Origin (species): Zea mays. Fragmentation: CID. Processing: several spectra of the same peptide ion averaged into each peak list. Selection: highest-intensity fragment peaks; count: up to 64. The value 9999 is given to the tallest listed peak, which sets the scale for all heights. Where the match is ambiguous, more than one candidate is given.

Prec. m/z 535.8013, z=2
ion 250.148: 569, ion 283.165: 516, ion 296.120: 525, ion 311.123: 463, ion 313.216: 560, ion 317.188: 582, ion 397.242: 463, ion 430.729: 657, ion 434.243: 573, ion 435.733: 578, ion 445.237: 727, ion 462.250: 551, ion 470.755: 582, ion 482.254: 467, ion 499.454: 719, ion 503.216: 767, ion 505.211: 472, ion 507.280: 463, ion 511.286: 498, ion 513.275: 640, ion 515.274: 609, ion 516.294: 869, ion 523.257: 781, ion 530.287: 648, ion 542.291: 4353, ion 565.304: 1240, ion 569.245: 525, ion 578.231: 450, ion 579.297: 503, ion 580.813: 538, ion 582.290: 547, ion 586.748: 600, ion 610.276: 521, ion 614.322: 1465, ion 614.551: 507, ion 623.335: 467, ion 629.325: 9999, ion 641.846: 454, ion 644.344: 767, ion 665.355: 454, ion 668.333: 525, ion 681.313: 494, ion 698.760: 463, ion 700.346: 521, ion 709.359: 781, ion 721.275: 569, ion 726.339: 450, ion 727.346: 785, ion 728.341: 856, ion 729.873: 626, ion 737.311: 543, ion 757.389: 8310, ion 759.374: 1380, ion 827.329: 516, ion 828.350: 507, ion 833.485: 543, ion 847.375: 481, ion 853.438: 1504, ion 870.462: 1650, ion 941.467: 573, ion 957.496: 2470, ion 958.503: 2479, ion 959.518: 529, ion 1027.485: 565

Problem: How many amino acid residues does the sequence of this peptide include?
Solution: The peptide has 11 residues.

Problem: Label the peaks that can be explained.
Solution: y3 (317.188), y5 (445.237), y6 (542.291), y7 (629.325), y8 (757.389), y9 (870.462), y9(2+) (435.733), y10 (957.496), y9-NH3 (853.438), b5-H2O (511.286), y10 M+1 (958.503), y10 M+2 (959.518)

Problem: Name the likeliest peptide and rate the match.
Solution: ISLQSPAGAAR - secure

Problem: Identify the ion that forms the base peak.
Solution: The ion observed at m/z 629.325 is y7. It represents the last 7 residues (SPAGAAR), charge 1+.

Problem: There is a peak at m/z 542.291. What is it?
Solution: Identity of m/z 542.291: y6 - the last 6 residues (PAGAAR), charge 1+.

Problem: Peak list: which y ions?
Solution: y3, y5, y6, y7, y8, y9 and y10.